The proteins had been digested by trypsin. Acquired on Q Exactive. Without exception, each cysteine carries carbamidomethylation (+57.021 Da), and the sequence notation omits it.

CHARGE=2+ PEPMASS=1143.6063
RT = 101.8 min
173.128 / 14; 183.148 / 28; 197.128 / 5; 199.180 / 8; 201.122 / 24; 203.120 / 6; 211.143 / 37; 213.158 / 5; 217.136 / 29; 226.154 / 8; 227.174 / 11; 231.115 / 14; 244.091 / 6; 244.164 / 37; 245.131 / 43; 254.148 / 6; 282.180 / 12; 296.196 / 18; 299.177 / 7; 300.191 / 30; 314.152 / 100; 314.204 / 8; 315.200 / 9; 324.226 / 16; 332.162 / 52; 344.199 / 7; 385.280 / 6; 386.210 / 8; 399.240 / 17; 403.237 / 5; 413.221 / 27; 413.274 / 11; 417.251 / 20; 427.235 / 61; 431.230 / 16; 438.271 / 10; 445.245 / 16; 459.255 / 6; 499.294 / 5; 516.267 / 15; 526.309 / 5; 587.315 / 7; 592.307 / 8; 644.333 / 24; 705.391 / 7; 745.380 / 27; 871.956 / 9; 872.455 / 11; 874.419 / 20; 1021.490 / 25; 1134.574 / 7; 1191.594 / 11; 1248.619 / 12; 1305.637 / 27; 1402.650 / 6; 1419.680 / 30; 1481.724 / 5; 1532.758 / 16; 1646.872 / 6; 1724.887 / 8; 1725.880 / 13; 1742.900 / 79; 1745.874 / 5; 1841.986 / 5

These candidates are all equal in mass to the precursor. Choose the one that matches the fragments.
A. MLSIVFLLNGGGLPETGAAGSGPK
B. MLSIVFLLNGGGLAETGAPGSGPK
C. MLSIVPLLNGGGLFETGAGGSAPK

Candidate C: MLSIVPLLNGGGLFETGAGGSAPK.

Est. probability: 99%
Peaks accounted for: int LS-CO at 173.128, int PL-CO at 183.148, int VP at 197.128, int LL-CO at 199.180, int LS at 201.122, int PL at 211.143, int IV at 213.158, a2+ at 217.136, y2-H2O+ at 226.154, int LL at 227.174, y2+ at 244.164, b2+ at 245.131, int SIV-H2O at 282.180, int LSI-H2O at 296.196, int SIV at 300.191, b3-H2O+ at 314.152, int LSI at 314.204, y3+ at 315.200, int PLL at 324.226, b3+ at 332.162, int LSIV at 413.274, a4+ at 417.251, b4-H2O+ at 427.235, int PLLN at 438.271, b4+ at 445.245, y5+ at 459.255, y7+ at 587.315, y8+ at 644.333, y9+ at 745.380, y19++ at 871.956, y19++ M+1 at 872.455, y10+ at 874.419, y11+ at 1021.490, y12+ at 1134.574, y13+ at 1191.594, y14+ at 1248.619, y15+ at 1305.637, y16-NH3+ at 1402.650, y16+ at 1419.680, y17+ at 1532.758, y19-H2O+ at 1724.887, y19-NH3+ at 1725.880, y19+ at 1742.900